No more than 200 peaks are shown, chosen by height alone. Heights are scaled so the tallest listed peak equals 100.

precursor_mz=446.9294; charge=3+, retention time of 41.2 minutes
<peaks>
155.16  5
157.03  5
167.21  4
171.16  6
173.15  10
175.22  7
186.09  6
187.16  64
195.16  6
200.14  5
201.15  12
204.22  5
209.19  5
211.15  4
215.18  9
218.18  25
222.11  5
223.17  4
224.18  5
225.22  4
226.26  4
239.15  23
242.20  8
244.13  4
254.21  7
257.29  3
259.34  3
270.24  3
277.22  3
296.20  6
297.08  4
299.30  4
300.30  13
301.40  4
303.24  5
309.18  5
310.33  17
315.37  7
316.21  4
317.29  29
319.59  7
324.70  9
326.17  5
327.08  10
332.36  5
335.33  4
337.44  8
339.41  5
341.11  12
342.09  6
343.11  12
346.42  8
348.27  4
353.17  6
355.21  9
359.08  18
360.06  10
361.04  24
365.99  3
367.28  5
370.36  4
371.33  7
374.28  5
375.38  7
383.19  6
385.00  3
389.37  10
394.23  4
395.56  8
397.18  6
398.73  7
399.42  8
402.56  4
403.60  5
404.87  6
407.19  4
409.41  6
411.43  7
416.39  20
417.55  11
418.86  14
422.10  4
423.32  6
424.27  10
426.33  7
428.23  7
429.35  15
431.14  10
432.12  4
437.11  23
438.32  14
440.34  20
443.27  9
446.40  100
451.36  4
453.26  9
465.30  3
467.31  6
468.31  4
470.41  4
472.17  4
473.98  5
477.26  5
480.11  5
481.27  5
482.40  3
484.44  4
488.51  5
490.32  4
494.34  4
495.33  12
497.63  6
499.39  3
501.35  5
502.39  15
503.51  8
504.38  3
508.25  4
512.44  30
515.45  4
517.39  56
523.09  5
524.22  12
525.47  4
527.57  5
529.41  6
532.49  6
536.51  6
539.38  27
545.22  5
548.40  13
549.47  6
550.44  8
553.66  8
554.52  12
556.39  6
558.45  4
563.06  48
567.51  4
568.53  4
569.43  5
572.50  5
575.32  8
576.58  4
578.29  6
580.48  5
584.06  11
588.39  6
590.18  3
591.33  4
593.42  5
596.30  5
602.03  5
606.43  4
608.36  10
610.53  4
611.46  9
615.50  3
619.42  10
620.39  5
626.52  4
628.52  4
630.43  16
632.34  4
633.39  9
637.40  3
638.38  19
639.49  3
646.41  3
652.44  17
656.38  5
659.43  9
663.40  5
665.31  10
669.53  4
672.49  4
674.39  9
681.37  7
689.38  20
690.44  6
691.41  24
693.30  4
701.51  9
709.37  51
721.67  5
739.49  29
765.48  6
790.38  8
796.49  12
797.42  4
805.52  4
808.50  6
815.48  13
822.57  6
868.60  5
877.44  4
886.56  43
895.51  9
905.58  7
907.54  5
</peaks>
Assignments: 218.18: y2, 317.29: y3, 416.39: y4, 517.39: y5, 630.43: y6, 701.51: y7, 815.48: y8, 886.56: y9, 512.44: y10++, 563.06: y11++, 619.42: y12++, 215.18: b2, 453.26: b4, 524.22: b5, 638.38: b6, 709.37: b7, 355.21: b7++, 822.57: b8, 499.39: y5-H2O, 187.16: a2, 639.49: b6 isotope
Assignment: TITHANALTVVAK (prob. 99%)
Precursor mass error: -0.2 ppm | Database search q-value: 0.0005 | Protein: Anion exchange protein (SLC4A1, A0ABM5GRM5) | Location: 837-849 | Species: Pogona vitticeps | Precursor neutral mass: 1337.766 Da

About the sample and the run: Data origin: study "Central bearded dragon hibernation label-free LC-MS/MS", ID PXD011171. The sample comes from Pogona vitticeps. The protease used was trypsin. Recorded on Orbitrap Fusion Lumos. Expect fragment mass errors of up to 0.5 m/z.